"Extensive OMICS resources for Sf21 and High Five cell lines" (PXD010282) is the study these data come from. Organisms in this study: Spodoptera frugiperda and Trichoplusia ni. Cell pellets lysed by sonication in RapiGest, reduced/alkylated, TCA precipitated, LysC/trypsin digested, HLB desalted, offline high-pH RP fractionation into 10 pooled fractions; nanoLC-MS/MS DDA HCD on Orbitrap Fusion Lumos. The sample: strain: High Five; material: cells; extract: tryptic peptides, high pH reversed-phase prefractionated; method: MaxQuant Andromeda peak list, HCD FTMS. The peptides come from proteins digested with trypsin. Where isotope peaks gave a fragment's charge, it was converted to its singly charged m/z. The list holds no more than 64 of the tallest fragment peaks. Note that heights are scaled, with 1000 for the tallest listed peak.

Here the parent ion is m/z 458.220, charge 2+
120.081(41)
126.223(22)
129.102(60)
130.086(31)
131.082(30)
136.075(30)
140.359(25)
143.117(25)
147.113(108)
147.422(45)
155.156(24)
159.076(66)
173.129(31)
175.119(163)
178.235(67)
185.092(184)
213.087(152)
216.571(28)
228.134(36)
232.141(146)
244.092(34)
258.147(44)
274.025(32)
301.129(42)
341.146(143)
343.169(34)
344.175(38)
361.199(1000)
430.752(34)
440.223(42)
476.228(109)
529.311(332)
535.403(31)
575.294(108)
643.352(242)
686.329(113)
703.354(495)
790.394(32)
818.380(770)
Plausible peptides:
1. PDQVDWR (confidence 99%)
Mods: none
Theoretical neutral mass: 914.4246 Da
Intensity explained: 67%
Cleavages seen: 6 of 6
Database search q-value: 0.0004
Protein match: Cathepsin L-like (LOC113506377, A0A7E5WWZ6)
Measured neutral mass: 914.425 Da
Termini: one end was not made by the enzyme
Peak annotations:
* 175.119 = y1
* 185.092 = a2
* 213.087 = b2
* 228.134 = internal-QV
* 244.092 = internal-DQ
* 341.146 = b3
* 344.175 = y2-NH3
* 361.199 = y2
* 476.228 = y3
* 575.294 = y4
* 686.329 = y5-NH3
* 703.354 = y5
* 818.380 = y6